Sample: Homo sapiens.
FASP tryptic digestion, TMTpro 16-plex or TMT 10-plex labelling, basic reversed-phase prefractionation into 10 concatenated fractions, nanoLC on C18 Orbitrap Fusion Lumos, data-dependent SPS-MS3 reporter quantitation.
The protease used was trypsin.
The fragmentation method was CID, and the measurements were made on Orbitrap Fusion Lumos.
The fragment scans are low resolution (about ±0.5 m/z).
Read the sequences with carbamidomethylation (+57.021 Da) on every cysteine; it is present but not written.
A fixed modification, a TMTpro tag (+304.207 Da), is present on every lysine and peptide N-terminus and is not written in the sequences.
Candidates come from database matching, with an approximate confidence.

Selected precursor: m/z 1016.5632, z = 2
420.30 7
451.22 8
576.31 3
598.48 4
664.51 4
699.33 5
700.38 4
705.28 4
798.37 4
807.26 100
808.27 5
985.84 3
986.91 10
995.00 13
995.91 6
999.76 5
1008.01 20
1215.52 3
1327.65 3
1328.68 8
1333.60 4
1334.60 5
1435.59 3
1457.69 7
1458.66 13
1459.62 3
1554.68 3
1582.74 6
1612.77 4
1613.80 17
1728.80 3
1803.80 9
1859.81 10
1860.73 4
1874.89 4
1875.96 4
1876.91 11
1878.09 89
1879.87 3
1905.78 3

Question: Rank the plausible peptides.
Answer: DGVELTREETFK
Probability: 0.99

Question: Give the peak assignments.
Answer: 451.22 [y(1) +K]; 598.48 [y(2) +F]; 699.33 [y(3) +T]; 1327.65 [y(8)]; 664.51 [y(8)++]; 1612.77 [y(11) +GVE]; 807.26 [y(11)++]; 420.30 [b(1) +D]; 576.31 [b(3) +GV]; 705.28 [b(4) +E]; 1333.60 [b(9)]

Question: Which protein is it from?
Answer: Myosin-binding protein C, cardiac-type (MYBPC3, Q14896), residues 489 to 500.

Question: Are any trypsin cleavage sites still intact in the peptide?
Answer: 1 altogether: after R7.